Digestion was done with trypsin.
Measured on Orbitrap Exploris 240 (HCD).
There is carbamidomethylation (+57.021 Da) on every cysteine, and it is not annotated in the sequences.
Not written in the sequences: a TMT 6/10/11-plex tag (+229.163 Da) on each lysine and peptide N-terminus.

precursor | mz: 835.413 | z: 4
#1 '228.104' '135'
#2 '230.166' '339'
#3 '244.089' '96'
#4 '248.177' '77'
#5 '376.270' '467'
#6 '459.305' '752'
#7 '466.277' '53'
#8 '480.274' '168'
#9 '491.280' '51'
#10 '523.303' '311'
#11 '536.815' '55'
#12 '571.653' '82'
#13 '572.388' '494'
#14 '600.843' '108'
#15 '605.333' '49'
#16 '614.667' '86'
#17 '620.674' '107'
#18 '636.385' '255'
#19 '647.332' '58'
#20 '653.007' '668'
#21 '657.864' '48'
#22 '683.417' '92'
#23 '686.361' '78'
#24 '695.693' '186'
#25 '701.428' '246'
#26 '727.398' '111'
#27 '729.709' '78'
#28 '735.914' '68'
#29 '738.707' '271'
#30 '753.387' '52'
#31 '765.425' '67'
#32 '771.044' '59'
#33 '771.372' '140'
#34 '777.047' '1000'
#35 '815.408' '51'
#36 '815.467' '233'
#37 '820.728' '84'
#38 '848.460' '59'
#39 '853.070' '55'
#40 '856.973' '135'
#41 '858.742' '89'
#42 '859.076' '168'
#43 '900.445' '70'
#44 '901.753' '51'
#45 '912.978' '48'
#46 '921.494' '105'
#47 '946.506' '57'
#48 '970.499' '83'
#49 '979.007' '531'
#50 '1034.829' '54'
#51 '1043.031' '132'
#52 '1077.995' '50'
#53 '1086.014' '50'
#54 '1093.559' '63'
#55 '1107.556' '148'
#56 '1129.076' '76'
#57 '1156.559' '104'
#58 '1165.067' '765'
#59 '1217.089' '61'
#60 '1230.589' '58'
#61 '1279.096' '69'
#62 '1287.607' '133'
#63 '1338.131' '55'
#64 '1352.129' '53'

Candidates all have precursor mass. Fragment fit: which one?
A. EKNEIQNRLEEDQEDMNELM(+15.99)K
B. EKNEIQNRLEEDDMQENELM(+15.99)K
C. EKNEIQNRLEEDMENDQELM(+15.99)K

It is A, EKNEIQNRLEEDQEDMNELM(+15.99)K. Compare the matched b and y ions: 26 for A, 21 for B and 19 for C.

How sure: secure, 99%
Matched peaks: cleaved tag at 230.166, internal NE at 244.089, y1 at 376.270, y2-CH4SO at 459.305, b4++ at 480.274, y2 at 523.303, b5++ at 536.815, b10+++ at 571.653, y3-CH4SO at 572.388, b6++ at 600.843, b11+++ at 614.667, y3 at 636.385, b12+++ at 653.007, b7++ at 657.864, b13+++ at 695.693, y4-CH4SO at 701.428, b8-NH3++ at 727.398, b8++ at 735.914, b14+++ at 738.707, y4 at 765.425, b15+++ at 777.047, y5-CH4SO at 815.467, b16+++ at 820.728, b10-NH3++ at 848.460, b10++ at 856.973, b17+++ at 858.742, b17+++ 13C at 859.076, b18+++ at 901.753, b11-NH3++ at 912.978, b11++ at 921.494, y6-CH4SO at 946.506, b12-NH3++ at 970.499, b12++ at 979.007, b13++ at 1043.031, b14++ at 1107.556, b15-NH3++ at 1156.559, b15++ at 1165.067, b16++ at 1230.589, b17-NH3++ at 1279.096, b17++ at 1287.607, b18++ at 1352.129